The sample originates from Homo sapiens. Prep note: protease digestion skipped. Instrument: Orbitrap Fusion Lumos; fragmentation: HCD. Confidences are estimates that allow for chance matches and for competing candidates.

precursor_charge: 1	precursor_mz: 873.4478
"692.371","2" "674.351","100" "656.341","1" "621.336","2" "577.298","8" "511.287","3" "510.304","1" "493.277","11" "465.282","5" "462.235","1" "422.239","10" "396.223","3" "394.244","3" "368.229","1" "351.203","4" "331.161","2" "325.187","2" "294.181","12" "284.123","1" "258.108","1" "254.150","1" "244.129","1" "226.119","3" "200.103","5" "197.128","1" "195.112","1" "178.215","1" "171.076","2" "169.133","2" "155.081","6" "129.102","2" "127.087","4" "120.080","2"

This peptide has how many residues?
Length: 9 residues.

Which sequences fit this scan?
1. AQPPVGAAY 99%

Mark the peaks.
577.30 = y6, 674.35 = y7, 200.10 = b2, 493.28 = b5, 621.34 = b7, 692.37 = b8, 465.28 = a5, 169.13 = internal PV-CO, 195.11 = internal PP, 197.13 = internal PV, 226.12 = internal QP, 254.15 = internal PVG, 294.18 = internal PPV, 325.19 = internal PVGA, 351.20 = internal PPVG, 396.22 = internal PVGAA, 422.24 = internal QPPV

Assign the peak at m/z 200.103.
m/z 200.103 is due to b2, that is, the first 2 residues (AQ), charge 1+.

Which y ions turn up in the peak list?
y6 and y7.

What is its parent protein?
CDK5 regulatory subunit-associated protein 2 (CDK5RAP2, Q96SN8), residues 1009 to 1017.

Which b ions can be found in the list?
b2, b5, b7 and b8.